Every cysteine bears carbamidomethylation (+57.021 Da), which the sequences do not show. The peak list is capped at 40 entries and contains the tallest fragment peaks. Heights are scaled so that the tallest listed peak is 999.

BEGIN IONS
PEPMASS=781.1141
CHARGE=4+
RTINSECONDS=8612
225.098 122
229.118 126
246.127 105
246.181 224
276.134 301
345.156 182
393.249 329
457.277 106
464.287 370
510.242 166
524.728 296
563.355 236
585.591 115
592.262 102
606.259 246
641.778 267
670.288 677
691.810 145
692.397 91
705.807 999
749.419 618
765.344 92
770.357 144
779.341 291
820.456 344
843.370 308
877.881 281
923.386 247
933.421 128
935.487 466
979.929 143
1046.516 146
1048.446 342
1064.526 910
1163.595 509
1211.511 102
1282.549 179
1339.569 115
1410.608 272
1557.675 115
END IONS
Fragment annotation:
b2 225.098
int. VE 229.118
y2 246.181
int. FQ 276.134
y3 393.249
y4 464.287
b4 510.242
b8^2 524.728
y5 563.355
b9^2 606.259
b10^2 641.778
b11^2 670.288
y6 692.397
b12^2 705.807
y7 749.419
b6 770.357
b13^2 779.341
y8 820.456
b14^2 843.370
b15^2 923.386
b7 933.421
y9 935.487
b16^2 979.929
y10-18 1046.516
b8 1048.446
y10 1064.526
y11 1163.595
b9 1211.511
b10 1282.549
b11 1339.569
b12 1410.608
b13 1557.675
ID: SHREPYYDYAGAFQCLVEDAGEVAFVK
Estimated confidence: secure
Elemental formula: C141H201N35O44S
Explained intensity: 90%
Bond coverage: 22 of 26
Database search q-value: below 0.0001
Measured neutral mass: 3120.427 Da

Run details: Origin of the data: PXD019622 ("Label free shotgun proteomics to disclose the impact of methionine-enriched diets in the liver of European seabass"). Sample source (organism): Dicentrarchus labrax. The sample: material: liver; time: 85 days of feeding. Enzymatic digestion was performed using trypsin. MS used: Q Exactive.